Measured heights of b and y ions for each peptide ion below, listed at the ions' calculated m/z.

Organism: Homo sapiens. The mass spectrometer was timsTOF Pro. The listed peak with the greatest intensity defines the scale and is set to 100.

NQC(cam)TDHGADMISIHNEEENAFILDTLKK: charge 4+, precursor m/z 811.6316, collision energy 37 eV
243.109,"57" b2; 359.229,"57" y6^2+; 489.305,"24" y8^2+; 500.183,"48" b9^2+
604.366,"48" y5; 622.245,"51" b11^2+; 646.366,"70" y11^2+; 717.451,"40" y6
756.273,"16" b6; 830.535,"100" y7; 977.603,"34" y8; 999.358,"43" b9
1048.640,"32" y9; 1098.439,"50" b19^2+; 1133.958,"65" b20^2+; 1162.683,"36" y10
1207.492,"46" b21^2+; 1264.034,"52" b22^2+

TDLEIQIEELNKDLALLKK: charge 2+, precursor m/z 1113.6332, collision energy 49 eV
459.209,"62" b4; 501.376,"100" y4; 572.293,"82" b5; 572.413,"84" y5
700.351,"70" b6; 800.524,"42" y7; 813.435,"48" b7; 928.619,"50" y8
942.478,"97" b8; 1155.746,"100" y10; 1284.789,"37" y11

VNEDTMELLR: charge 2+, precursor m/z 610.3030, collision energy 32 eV
288.203,"58" y2; 343.161,"43" b3; 401.287,"70" y3; 530.330,"82" y4
661.370,"81" y5; 762.418,"100" y6; 819.319,"33" b7; 877.445,"71" y7
1006.487,"58" y8; 1120.530,"42" y9

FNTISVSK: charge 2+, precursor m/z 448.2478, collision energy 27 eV
234.145,"100" y2; 333.213,"34" y3; 420.245,"31" y4; 533.329,"24" y5
634.377,"44" y6; 748.420,"36" y7

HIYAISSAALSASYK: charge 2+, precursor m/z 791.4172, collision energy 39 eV
251.150,"65" b2; 397.208,"71" y3; 414.214,"58" b3; 485.251,"63" b4
555.277,"70" y5; 598.335,"94" b5; 668.361,"30" y6; 685.367,"47" b6
739.398,"83" y7; 772.399,"73" b7; 810.436,"94" y8; 843.436,"33" b8
897.468,"34" y9; 914.473,"59" b9; 984.500,"100" y10; 1027.557,"97" b10
1097.584,"19" y11; 1168.621,"38" y12; 1331.684,"71" y13; 1444.768,"39" y14

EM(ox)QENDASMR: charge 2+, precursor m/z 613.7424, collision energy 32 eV
393.191,"69" y3; 405.144,"93" b3; 464.229,"46" y4; 579.255,"100" y5
693.298,"79" y6; 822.341,"60" y7; 950.400,"83" y8

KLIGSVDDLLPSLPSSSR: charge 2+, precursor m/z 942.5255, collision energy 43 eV
412.292,"77" b4; 499.324,"40" b5; 646.352,"53" y6; 713.419,"100" b7
828.446,"50" b8; 830.437,"59" y8; 943.521,"36" y9; 1054.614,"59" b10

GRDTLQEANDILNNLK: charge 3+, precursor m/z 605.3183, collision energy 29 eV
336.177,"47" b6^2+; 400.698,"100" b7^2+; 430.204,"37" b4; 436.217,"15" b8^2+
488.283,"32" y4; 493.239,"56" b9^2+; 543.289,"61" b5; 601.367,"44" y5
671.347,"33" b6; 714.451,"23" y6; 743.399,"25" y13^2+; 800.390,"66" b7
829.478,"13" y7; 871.427,"26" b8; 943.521,"59" y8; 1014.558,"31" y9
1100.497,"49" b10; 1143.600,"21" y10

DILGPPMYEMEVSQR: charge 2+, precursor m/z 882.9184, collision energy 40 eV
390.210,"86" y3; 489.278,"72" y4; 618.321,"97" y5; 724.370,"80" b7
749.361,"100" y6; 878.404,"86" y7; 1269.560,"57" y10

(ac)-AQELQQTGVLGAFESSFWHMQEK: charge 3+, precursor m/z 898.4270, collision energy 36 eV
612.299,"39" b5; 728.322,"54" y11^2+; 740.357,"46" b6; 898.427,"31" b8
898.427,"100" y15^2+; 977.462,"52" y17^2+; 1105.520,"36" y19^2+; 1226.584,"45" y21^2+